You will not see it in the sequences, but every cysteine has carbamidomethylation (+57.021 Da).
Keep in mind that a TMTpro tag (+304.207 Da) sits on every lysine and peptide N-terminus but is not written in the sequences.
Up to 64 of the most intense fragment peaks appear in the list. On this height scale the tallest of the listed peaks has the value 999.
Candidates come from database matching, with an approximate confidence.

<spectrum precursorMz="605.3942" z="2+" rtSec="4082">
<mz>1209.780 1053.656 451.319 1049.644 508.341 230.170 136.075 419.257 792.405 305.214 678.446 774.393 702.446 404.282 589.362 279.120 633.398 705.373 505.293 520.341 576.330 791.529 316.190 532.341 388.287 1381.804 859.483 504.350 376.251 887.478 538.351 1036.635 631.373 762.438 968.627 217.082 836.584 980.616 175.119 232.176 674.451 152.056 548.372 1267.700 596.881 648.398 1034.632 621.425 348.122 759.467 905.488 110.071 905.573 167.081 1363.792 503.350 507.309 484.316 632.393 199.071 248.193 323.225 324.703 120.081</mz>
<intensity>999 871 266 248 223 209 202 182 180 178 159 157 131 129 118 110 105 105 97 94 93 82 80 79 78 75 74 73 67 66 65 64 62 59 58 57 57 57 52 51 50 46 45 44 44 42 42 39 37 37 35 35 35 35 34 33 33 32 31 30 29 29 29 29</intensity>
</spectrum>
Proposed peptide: AVGGLGK
Chance of being right: 98%
Also possible: none
Modifications: only the fixed ones
Elemental formula: C42[13C]14H98N10[15N]4O14
Precursor mass error: +0.0 ppm
Explained intensity: 35%
Cleavages seen: 5 of 6
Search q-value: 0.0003
Protein's organism: Homo sapiens
Measured neutral mass: 1208.774 Da
Order not fixed by the main ion series: V2-G3
Peaks accounted for:
| m/z | ion |
|---|---|
| 305.21 | intact tag |
| 376.25 | b1+ |
| 451.32 | y1+ |
| 504.35 | a3+ |
| 508.34 | y2+ |
| 532.34 | b3+ |
| 589.36 | b4+ |
| 596.88 | p-NH3++ |
| 621.43 | y3+ |
| 674.45 | a5+ |
| 678.45 | y4+ |
| 702.45 | b5+ |
| 759.47 | b6+ |
| 1209.78 | p+ |

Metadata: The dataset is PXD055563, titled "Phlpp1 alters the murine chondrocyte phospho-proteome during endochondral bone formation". Species of origin: Mus musculus. Conditions of this sample: material: chondrocytes; extract: phosphopeptide enriched (Fe-NTA); fraction: 04. The peptides come from proteins digested with trypsin. Mass spectrometer used: Orbitrap Fusion Lumos.